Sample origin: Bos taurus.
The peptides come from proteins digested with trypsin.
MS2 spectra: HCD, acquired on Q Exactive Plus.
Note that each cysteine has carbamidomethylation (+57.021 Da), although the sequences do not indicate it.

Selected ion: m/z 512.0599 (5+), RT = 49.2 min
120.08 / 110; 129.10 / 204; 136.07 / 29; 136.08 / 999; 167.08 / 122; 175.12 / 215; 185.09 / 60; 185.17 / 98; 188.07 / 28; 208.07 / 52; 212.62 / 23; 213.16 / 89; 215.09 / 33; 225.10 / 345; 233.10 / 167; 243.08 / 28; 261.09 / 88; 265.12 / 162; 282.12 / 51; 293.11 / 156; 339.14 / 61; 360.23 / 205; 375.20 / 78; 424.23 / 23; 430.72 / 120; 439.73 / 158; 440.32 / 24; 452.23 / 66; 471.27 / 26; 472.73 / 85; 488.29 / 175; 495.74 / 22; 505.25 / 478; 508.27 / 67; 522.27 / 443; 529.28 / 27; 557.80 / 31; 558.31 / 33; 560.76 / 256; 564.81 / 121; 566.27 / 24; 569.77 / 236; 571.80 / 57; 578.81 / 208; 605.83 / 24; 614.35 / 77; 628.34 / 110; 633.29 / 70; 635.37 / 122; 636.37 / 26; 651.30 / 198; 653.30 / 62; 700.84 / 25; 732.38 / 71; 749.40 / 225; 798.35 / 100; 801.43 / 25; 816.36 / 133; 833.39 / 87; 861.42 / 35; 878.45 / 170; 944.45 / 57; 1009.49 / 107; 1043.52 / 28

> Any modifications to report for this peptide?
No, there is none to report.

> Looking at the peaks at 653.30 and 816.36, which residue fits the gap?
The spacing of 163.06 matches tyrosine (Y), whose residue mass is 163.06.

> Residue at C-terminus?
R (arginine).

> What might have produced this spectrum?
1. SHGGLGGSYKVIVYEMENFQGKR (0.99)

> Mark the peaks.
120.08 -> imm(F), 136.08 -> imm(Y), 175.12 -> y1, 185.17 -> internal VI-CO, 213.16 -> internal VI, 225.10 -> b2, 233.10 -> internal EM-CO, 243.08 -> internal EM-H2O, 261.09 -> internal EM, 265.12 -> internal YE-CO, 282.12 -> b3, 293.11 -> internal YE, 339.14 -> b4, 360.23 -> y3, 375.20 -> y6++, 424.23 -> a5, 430.72 -> y7-H2O++, 439.73 -> y7++, 440.32 -> internal KVIV, 452.23 -> b5, 471.27 -> y4-NH3, 472.73 -> b10++, 488.29 -> y4, 505.25 -> y8++, 522.27 -> b11++, 560.76 -> y9-H2O++, 566.27 -> b7, 569.77 -> y9++, 578.81 -> b12++, 628.34 -> b13++, 635.37 -> y5, 651.30 -> y10++, 653.30 -> b8, 700.84 -> y11++, 732.38 -> y6-NH3, 749.40 -> y6, 798.35 -> b9-H2O, 816.36 -> b9, 861.42 -> y7-NH3, 878.45 -> y7, 944.45 -> b10, 1009.49 -> y8, 1043.52 -> b11

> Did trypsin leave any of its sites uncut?
2, after K10 and K22.

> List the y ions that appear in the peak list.
y1, y3, y4, y5, y6, y7, y8, y9, y10 and y11.

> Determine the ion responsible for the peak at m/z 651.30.
The annotation at m/z 651.30 is y10++, which stands for the last 10 residues (YEMENFQGKR), charge 2+.